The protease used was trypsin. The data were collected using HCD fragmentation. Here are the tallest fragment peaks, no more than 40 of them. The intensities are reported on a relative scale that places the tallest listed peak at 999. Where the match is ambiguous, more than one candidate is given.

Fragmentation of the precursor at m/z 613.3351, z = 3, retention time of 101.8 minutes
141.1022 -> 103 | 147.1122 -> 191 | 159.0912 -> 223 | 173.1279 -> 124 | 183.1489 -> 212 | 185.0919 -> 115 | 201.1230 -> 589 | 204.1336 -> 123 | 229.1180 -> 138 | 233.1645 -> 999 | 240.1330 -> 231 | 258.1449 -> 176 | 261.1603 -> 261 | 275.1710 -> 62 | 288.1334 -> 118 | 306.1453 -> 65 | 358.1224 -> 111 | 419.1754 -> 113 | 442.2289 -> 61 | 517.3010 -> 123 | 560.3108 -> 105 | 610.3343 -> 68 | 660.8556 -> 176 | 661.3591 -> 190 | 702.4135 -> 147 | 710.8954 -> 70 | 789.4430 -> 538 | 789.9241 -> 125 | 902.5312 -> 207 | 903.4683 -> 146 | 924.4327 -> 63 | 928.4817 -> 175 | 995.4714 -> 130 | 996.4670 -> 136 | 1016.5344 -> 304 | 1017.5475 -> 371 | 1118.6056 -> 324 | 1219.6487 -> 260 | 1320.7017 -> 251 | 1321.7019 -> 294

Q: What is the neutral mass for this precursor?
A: 1836.983 Da [(m/z − 1.00728) × 3].

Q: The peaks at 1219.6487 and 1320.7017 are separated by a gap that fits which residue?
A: Subtraction gives 101.0530, which matches the residue mass of threonine (T) (101.0477).

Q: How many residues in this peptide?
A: Its length is 16 residues.

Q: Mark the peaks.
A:
147.11 y1+
275.17 y2+
517.30 y4+
702.41 y5+
789.44 y6+
902.53 y7+
1017.55 y8+
1118.61 y9+
1219.65 y10+
610.33 y10++
1320.70 y11+
660.86 y11++
261.16 b2+
1321.70 b12+
661.36 b12++
258.14 y2-NH3+
233.16 a2+
173.13 internal TV-CO
201.12 internal TV
229.12 internal DI
288.13 internal FGT-H2O
306.15 internal FGT
419.18 internal TTTD

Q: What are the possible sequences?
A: LFGTVTTTDISK(+57.02)ELQK 0.90

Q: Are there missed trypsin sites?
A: Missed cleavages: none.

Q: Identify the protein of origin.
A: Large ribosomal subunit protein bL9 (rplI, Q6MRP1, Bdellovibrio bacteriovorus), residues 89 to 104.

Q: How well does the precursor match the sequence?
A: theoretical_mz=613.3350; error=+0.1 ppm.

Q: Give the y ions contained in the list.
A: y1, y2, y4, y5, y6, y7, y8, y9, y10 and y11.